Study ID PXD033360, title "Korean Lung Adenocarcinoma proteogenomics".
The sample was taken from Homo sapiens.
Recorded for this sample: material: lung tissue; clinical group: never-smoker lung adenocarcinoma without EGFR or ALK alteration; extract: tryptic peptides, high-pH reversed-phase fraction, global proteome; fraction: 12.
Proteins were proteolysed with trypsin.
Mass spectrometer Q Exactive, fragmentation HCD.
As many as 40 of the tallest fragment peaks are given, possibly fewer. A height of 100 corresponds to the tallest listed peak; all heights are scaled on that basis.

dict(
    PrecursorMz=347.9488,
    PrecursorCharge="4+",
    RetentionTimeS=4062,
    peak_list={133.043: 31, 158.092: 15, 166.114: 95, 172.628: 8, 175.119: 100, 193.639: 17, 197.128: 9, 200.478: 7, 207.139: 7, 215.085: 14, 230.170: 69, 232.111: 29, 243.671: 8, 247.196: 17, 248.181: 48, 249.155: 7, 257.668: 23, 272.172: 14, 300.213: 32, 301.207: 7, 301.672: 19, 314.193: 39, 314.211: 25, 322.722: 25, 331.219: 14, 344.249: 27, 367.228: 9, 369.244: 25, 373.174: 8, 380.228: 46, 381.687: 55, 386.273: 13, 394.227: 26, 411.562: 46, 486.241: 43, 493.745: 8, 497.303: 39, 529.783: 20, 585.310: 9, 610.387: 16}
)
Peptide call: [TMT6plex]-RQIC[Carbamidomethyl]VGDRR, probability 99%
Modifications: a TMT 6/10/11-plex tag on the N-terminus and carbamidomethylation on C4
Chemical formula: C53[13C]4H102N21[15N]O16S
Explained intensity: 65%
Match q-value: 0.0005
Taxon: Homo sapiens
Order not fixed by the main ion series: V5-D7
Annotation:
y1: 175.12
y2++: 166.11
intact tag: 230.17
y6++: 381.69
y4-NH3: 486.24
b2-NH3: 497.30
y2-NH3: 314.19
immonium C(cam): 133.04
b4++: 394.23
b3++: 314.21
b2++: 257.67
b7++: 529.78
y5++: 301.67
b1++: 193.64
b3-NH3: 610.39
y1-NH3: 158.09
y2: 331.22
b1: 386.27
y5-NH3: 585.31
y8-NH3++: 493.75
y6-NH3++: 373.17
b2-NH3++: 249.16